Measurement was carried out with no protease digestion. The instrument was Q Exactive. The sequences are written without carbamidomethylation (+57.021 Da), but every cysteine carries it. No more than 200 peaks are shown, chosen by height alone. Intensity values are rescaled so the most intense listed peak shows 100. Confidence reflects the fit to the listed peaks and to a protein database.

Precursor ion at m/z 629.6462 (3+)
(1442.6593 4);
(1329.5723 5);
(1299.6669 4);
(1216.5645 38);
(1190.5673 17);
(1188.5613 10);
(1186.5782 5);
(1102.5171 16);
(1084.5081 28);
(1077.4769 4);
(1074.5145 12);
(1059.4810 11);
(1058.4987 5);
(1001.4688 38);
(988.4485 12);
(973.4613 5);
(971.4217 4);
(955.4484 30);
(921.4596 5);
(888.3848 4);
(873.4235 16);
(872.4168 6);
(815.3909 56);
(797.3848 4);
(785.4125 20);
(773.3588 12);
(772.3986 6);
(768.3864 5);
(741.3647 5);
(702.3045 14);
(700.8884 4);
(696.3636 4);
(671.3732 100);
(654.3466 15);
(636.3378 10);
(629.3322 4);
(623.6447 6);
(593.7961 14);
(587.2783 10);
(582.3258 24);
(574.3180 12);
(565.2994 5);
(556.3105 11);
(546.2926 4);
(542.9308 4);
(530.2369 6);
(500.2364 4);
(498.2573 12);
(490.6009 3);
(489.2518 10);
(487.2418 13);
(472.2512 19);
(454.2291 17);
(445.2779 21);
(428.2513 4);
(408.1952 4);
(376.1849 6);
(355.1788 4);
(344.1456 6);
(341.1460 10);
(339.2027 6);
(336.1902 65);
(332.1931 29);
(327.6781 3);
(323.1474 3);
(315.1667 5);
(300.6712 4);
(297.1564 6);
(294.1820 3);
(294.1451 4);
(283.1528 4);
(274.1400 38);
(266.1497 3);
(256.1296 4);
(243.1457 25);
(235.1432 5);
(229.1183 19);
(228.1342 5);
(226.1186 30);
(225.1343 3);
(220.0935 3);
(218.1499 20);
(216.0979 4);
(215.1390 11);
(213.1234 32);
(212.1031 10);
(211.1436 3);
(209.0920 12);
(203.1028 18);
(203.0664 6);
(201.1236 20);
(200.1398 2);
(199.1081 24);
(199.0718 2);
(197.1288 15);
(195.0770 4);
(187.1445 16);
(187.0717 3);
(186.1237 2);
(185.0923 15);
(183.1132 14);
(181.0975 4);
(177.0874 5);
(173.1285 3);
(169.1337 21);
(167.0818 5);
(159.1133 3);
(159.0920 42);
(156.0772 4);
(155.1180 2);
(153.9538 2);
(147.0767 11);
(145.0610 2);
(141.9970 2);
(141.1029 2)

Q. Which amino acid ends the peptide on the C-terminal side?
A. Alanine, A.

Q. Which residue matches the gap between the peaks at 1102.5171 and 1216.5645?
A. Observed difference: 114.0474. Matching residue: asparagine (N). Residue mass: 114.0429.

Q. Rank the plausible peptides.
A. LDDIRSDWTNPEINKA
Probability: 0.99

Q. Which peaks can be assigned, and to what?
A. 159.0920: imm. W; 200.1398: y2-H2O; 201.1236: a2; 203.0664: SD internal; 212.1031: NP internal; 216.0979: TN internal; 218.1499: y2; 228.1342: IN internal; 229.1183: b2; 243.1457: NK internal; 315.1667: y3-NH3; 327.6781: y6-NH3^2; 332.1931: y3; 336.1902: y6^2; 341.1460: NPE internal; 344.1456: b3; 408.1952: b7^2; 428.2513: y4-NH3; 445.2779: y4; 454.2291: NPEI internal; 472.2512: DIRS internal; 556.3105: y5-H2O; 574.3180: y5; 582.3258: PEINK internal; 623.6447: precursor-H2O^3; 654.3466: y6-NH3; 671.3732: y6; 768.3864: y7-NH3; 772.3986: y13^2; 785.4125: y7; 797.3848: b7-H2O; 815.3909: b7; 1001.4688: b8; 1084.5081: b9-H2O; 1102.5171: b9; 1188.5613: a10; 1216.5645: b10; 1442.6593: b12